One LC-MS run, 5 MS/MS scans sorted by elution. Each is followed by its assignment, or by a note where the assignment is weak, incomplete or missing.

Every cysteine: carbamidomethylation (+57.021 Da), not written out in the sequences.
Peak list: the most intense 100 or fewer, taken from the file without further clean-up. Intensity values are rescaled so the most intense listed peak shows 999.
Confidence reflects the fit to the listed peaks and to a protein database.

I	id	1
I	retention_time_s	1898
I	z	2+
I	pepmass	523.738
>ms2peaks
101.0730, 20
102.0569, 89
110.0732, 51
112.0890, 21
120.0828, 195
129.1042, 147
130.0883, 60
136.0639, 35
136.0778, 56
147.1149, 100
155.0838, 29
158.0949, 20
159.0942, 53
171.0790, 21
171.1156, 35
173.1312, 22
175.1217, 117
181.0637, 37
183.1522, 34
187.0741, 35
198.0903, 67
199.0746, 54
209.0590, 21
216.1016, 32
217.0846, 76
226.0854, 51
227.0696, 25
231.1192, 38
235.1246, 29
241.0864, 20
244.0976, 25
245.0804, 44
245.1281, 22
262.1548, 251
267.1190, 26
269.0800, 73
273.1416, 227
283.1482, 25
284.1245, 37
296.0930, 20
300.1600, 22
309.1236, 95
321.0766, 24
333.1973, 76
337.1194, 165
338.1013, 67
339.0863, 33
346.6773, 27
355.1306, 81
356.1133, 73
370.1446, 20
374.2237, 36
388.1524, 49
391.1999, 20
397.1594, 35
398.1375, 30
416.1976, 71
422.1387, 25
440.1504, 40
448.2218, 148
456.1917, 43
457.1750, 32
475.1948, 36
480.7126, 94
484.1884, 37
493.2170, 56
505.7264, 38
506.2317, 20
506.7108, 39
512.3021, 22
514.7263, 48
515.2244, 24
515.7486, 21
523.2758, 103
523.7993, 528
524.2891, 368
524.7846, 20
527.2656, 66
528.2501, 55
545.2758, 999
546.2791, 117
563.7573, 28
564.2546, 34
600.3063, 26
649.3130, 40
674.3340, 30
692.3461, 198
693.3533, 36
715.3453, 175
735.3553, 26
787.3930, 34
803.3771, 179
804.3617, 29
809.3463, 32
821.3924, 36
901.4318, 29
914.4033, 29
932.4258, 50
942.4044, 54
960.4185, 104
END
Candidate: NE(-h2o)EFPGESR (likely, 75%); alternatively NEE(-h2o)FPGESR (long shot, 10%)
Annotation (top candidate):
102.0569	imm E
112.0890	imm R-17
120.0828	imm F
155.0838	internal PG
158.0949	y1-17
175.1217	y1
187.0741	internal GE
198.0903	a2
199.0746	internal ES-18
209.0590	b2-17
216.1016	y4-17^2+
217.0846	internal ES
226.0854	b2
241.0864	internal E(-h2o)E
245.1281	y2-17
262.1548	y2
273.1416	y5^2+
337.1194	b3-18
338.1013	b3-17
346.6773	y6^2+
355.1306	b3
391.1999	y3
448.2218	y4
484.1884	b4-18
527.2656	y5-18
528.2501	y5-17
545.2758	y5
546.2791	y5 13C
674.3340	y6-18
692.3461	y6
693.3533	y6 13C
803.3771	y7-18
804.3617	y7-17
821.3924	y7
932.4258	y8

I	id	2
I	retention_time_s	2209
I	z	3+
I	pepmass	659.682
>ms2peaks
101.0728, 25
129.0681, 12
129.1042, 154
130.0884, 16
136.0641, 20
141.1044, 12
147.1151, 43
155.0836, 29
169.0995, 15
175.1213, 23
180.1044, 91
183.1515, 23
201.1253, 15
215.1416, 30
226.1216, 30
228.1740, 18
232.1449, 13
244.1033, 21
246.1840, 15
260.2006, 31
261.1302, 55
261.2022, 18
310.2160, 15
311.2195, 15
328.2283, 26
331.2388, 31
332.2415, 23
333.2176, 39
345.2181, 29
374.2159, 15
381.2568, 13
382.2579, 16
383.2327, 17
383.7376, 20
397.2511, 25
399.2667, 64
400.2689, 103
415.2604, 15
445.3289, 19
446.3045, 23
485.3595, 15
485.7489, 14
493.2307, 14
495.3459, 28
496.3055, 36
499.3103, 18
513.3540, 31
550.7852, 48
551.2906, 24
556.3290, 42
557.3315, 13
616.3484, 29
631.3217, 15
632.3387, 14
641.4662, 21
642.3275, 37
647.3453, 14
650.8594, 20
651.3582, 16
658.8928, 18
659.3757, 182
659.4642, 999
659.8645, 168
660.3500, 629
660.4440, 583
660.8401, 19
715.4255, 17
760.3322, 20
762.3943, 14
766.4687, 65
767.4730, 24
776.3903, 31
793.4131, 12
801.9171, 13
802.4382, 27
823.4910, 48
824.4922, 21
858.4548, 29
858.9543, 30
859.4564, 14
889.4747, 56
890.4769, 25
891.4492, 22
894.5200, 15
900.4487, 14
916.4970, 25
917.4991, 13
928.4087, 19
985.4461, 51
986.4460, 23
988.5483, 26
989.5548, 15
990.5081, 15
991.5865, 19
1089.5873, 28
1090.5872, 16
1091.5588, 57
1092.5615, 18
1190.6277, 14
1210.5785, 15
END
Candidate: LM(ox)IEQQQTVIENEKEK selected as M+1 (very likely, 90%)
Mods: oxidation on M2 | Calculated mass: 1974.9932 Da | Taxon: Brochothrix thermosphacta
Annotation:
101.0728	imm Q
129.1042	y1-18
130.0884	y1-17
147.1151	y1
261.1302	b2
310.2160	b3-64
374.2159	b3
631.3217	b5
647.3453	y5
776.3903	y6
801.9171	y13^2+
858.4548	y14^2+
858.9543	y14^2+ 13C
859.4564	y14^2+ 13C2
889.4747	y7
890.4769	y7 13C
988.5483	y8
989.5548	y8 13C
1089.5873	y9
1090.5872	y9 13C

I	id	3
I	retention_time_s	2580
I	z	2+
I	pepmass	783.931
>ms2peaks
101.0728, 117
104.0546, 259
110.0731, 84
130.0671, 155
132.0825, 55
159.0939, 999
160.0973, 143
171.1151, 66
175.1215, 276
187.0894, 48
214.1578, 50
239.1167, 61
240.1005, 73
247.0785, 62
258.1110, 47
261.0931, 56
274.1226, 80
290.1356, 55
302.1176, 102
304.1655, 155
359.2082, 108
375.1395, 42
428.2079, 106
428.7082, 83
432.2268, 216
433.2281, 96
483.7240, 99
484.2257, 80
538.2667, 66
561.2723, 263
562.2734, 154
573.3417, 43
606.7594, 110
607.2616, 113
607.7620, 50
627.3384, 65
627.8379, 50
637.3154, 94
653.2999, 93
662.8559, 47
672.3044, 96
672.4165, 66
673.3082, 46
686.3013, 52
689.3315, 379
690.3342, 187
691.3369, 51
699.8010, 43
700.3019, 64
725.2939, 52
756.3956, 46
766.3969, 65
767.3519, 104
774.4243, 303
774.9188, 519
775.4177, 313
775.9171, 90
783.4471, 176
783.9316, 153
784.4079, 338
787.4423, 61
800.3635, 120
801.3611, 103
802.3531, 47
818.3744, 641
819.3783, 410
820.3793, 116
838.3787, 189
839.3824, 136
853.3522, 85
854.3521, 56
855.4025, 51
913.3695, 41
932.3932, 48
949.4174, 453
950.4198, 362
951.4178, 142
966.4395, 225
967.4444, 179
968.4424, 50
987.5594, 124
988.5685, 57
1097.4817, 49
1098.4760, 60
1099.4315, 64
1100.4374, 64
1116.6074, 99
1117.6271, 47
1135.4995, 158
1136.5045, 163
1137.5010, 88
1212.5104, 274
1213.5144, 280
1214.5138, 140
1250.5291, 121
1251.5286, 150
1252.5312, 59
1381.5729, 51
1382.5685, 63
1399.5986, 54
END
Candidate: QLAHESIDVTLPSR selected as M+1 (very likely, 90%)
Mods: none | Calculated mass: 1564.8209 Da | Taxon: Brochothrix thermosphacta
Annotation:
101.0728	a1
110.0731	imm H
175.1215	y1
214.1578	a2
359.2082	y3
573.3417	y5
627.3384	y11^2+
627.8379	y11^2+ 13C
662.8559	y12^2+
672.4165	y6
774.4243	prec-18^2+
774.9188	prec-17^2+
775.4177	prec-17^2+ 13C
775.9171	prec-17^2+ 13C2
787.4423	y7
987.5594	y9
988.5685	y9 13C
1116.6074	y10

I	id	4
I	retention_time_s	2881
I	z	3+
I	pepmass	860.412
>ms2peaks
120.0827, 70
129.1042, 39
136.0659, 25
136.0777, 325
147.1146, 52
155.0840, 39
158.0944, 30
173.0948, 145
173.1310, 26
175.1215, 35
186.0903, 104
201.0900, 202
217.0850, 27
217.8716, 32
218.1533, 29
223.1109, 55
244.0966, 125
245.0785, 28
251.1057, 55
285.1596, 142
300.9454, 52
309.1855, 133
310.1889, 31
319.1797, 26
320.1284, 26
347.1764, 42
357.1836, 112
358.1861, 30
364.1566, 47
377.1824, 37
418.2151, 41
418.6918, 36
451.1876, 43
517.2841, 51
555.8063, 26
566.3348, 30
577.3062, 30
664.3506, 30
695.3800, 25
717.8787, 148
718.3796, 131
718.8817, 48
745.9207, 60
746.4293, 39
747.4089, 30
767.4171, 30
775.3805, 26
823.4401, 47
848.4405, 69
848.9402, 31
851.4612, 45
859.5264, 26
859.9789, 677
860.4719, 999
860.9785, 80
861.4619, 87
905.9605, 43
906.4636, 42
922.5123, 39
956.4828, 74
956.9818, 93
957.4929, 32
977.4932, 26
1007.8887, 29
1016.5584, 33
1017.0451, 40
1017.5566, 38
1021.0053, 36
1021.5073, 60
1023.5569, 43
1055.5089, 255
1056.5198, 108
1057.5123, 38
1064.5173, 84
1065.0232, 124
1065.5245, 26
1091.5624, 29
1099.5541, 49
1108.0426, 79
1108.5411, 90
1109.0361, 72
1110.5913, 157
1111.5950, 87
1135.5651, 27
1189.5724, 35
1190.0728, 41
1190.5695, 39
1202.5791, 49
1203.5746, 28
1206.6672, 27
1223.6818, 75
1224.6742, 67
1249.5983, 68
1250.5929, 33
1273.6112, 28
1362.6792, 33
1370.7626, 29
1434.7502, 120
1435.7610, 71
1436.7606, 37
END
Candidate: AEYSSETDSDGNVISTVQEYAGKK selected as M+1 (near certain, 99%)
Mods: none | Calculated mass: 2577.1718 Da
Annotation:
129.1042	y1-18
136.0777	imm Y
147.1146	y1
173.0948	a2
201.0900	b2
357.1836	internal VQE
358.1861	internal VQE 13C
364.1566	b3
451.1876	b4
555.8063	y10^2+
566.3348	y5
695.3800	y6
747.4089	y14^2+
823.4401	y7
848.4405	y16^2+
848.9402	y16^2+ 13C
905.9605	y17^2+
906.4636	y17^2+ 13C
922.5123	y8
956.4828	y18^2+
956.9818	y18^2+ 13C
1021.0053	y19^2+
1021.5073	y19^2+ 13C
1023.5569	y9
1055.5089	y20-18^2+
1064.5173	y20^2+
1065.0232	y20^2+ 13C
1065.5245	y20^2+ 13C2
1108.0426	y21^2+
1108.5411	y21^2+ 13C
1109.0361	y21^2+ 13C2
1110.5913	y10
1111.5950	y10 13C
1189.5724	y22^2+
1190.0728	y22^2+ 13C
1190.5695	y22^2+ 13C2
1206.6672	y11-17
1223.6818	y11

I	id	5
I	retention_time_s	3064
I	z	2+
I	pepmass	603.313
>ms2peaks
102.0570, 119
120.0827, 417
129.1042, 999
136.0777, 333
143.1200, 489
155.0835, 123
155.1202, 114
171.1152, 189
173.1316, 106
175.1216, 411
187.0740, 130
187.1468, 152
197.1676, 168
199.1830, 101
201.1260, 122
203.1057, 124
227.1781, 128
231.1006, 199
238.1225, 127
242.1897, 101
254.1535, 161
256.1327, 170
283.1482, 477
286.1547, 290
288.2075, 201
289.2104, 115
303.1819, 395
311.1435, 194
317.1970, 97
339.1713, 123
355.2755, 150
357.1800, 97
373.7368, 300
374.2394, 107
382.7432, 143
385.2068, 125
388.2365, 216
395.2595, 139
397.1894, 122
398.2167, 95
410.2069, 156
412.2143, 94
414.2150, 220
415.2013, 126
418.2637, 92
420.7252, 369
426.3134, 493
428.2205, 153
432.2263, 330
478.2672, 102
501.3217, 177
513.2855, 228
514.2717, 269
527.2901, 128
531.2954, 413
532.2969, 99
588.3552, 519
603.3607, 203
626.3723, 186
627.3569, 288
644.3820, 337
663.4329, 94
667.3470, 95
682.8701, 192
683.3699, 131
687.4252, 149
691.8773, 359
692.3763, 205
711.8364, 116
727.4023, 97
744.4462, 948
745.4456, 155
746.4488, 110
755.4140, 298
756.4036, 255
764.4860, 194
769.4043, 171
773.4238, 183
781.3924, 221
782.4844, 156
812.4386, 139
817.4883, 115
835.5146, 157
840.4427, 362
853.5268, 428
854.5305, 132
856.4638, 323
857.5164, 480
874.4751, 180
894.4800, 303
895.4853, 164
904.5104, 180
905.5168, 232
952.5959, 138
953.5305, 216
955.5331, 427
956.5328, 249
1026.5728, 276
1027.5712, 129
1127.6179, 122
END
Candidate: FYLNTLYDR selected as M+1 (toss-up, 60%)
Annotation:
120.0827	imm F
136.0777	imm Y
175.1216	y1
283.1482	a2
311.1435	b2
667.3470	y5
781.3924	y6
894.4800	y7
895.4853	y7 13C

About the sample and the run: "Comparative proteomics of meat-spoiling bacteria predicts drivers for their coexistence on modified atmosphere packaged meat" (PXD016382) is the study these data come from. The sample: material: bacterial cells; medium: meat simulation medium; time: exponential growth phase. The peptides result from digestion with trypsin. Spectra were recorded on Q Exactive HF-X using HCD fragmentation.